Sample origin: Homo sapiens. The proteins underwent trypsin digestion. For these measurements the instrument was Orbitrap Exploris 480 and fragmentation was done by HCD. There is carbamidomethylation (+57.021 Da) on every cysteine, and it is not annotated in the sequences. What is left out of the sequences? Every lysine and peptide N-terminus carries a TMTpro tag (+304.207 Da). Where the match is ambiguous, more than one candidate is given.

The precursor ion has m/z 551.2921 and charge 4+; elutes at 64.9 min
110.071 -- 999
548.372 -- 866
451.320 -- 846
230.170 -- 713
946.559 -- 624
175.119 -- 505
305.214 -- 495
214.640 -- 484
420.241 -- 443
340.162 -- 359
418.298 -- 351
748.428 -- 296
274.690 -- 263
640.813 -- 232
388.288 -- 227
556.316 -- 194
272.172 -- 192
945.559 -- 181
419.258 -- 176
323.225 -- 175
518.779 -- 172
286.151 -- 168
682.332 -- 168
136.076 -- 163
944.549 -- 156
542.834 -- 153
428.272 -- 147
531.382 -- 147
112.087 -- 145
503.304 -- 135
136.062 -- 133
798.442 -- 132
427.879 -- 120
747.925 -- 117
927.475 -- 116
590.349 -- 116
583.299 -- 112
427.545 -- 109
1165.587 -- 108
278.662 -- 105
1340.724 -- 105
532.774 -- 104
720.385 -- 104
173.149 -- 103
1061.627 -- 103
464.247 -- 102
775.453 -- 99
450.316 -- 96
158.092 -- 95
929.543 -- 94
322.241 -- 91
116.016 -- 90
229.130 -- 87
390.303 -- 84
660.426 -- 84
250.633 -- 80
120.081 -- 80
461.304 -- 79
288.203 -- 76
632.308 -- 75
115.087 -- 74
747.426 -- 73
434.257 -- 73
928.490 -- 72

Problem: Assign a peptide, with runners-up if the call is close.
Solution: {"NHLEEHTDTCLPK": 0.99}

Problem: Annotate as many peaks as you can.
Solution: 451.320 = y1, 548.372 = y2, 274.690 = y2++, 419.258 = b1, 556.316 = b2, 278.662 = b2++, 798.442 = b4, 464.247 = b5++, 532.774 = b6++, 1165.587 = b7, 583.299 = b7++, 640.813 = b8++, 427.545 = b8+++, 682.332 = b9-H2O++, 110.071 = imm H, 305.214 = whole tag, 427.879 = b8+++ 13C

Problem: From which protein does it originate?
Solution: DNA-binding protein RFX5 (RFX5, P48382), residues 98 to 110.

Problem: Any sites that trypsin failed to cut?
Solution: Zero.

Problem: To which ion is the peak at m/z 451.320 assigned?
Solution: The peak at m/z 451.320 is the ion y1, which here means the last residue (K), charge 1+.

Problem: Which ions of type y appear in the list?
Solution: y1 and y2.